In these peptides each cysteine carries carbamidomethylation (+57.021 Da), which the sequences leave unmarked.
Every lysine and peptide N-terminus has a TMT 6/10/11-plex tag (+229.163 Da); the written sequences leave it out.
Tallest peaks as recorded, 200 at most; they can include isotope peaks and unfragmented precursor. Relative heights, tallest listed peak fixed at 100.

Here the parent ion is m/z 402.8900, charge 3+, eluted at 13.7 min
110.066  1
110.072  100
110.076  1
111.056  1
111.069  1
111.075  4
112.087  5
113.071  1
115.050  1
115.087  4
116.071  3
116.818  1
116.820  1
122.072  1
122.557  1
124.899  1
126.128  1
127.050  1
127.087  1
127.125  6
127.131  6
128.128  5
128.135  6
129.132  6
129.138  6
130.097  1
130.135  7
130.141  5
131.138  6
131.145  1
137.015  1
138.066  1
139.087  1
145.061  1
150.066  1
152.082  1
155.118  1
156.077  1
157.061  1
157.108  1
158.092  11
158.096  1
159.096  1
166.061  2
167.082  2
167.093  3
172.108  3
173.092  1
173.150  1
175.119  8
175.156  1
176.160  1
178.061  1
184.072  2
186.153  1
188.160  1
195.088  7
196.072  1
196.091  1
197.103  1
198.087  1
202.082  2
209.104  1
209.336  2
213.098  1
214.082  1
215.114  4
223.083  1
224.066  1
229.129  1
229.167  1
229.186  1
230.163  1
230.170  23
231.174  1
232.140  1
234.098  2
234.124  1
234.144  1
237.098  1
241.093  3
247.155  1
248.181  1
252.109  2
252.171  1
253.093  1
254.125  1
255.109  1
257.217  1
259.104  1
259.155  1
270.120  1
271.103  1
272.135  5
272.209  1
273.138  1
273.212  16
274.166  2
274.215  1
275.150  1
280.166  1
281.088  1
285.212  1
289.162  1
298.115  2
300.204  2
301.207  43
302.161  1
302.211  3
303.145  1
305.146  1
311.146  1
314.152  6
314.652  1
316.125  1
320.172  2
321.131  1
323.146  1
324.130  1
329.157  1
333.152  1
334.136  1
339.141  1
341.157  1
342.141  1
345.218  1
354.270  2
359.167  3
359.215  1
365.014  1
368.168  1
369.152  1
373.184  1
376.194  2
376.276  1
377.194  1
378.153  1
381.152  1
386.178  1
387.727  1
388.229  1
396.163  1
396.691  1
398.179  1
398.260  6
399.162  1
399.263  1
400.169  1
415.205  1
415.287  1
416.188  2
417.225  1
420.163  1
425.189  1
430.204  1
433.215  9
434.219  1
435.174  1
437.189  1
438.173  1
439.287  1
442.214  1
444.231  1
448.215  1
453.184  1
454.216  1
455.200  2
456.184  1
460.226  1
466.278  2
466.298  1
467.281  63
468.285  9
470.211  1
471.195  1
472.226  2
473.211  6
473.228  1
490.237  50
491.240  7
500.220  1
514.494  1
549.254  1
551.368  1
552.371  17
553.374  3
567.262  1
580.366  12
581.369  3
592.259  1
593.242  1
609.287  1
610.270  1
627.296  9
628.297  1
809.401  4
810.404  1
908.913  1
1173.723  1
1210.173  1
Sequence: APS(-18.01)IHGGSGGR, probable
Calculated mass: 1205.6468 Da; Mass error: +1.1 ppm; Explained intensity: 84%; From protein: Keratin, type I cytoskeletal 19 (KRT19, P08727); Position in protein: 33-43; Neutral mass: 1205.648 Da; Order not fixed by the main ion series: none
Peak labels: imm H 110.072, imm R-17 112.087, int(GG) 115.050, reporter 126.128, int(GS-18) 127.050, reporter 127.125, reporter 127.131, reporter 128.128, reporter 128.135, reporter 129.132, reporter 129.138, reporter 130.135, reporter 130.141, reporter 131.138, reporter 131.145, int(PS(-18.01)-28) 139.087, int(GS) 145.061, y(1)-18 157.108, y(1)-17 158.092, y(1)-17 isotope 159.096, int(PS(-18.01)) 167.082, int(HG-28) 167.093, y(1) 175.119, int(GGS-18) 184.072, int(HG) 195.088, int(HG) isotope 196.091, int(GGS) 202.082, y(2)-17 215.114, intact tag 230.170, intact tag isotope 231.174, y(2) 232.140, int(HGG) 252.109, int(GGSG) 259.104, y(3)-17 272.135, y(3)-17 isotope 273.138, a(1) 273.212, a(1) isotope 274.215, int(PS(-18.01)I) 280.166, y(3) 289.162, b(1) 301.207, int(S(-18.01)IH-18) 302.161, b(1) isotope 302.211, y(7)-18^2 305.146, y(7)^2 314.152, y(7)^2 isotope 314.652, int(S(-18.01)IH) 320.172, int(HGGS) 339.141, y(4)-17 359.167, b(5)^2 359.215, y(4) 376.194, int(S(-18.01)IHG) 377.194, b(6)^2 387.727, b(6)^2 isotope 388.229, y(9)-17^2 396.691, b(2) 398.260, b(2) isotope 399.263, y(5)-18 415.205, y(5)-17 416.188, int(PS(-18.01)IH) 417.225, y(5) 433.215, y(5) isotope 434.219, a(3) 439.287, b(3) 467.281, b(3) isotope 468.285, y(6)-18 472.226, y(6)-17 473.211, y(6)-18 isotope 473.228, y(6) 490.237, y(6) isotope 491.240, a(4) 552.371, a(4) isotope 553.374, b(4) 580.366, b(4) isotope 581.369, y(7)-18 609.287, y(7)-17 610.270, y(7) 627.296, y(7) isotope 628.297, y(9) 809.401, y(9) isotope 810.404

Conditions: The sample was sourced from Homo sapiens. Conditions of this sample: run type: fraction series; material: cells; fraction: 8. Protease used: trypsin. For these measurements the instrument was Q Exactive HF and fragmentation was done by HCD.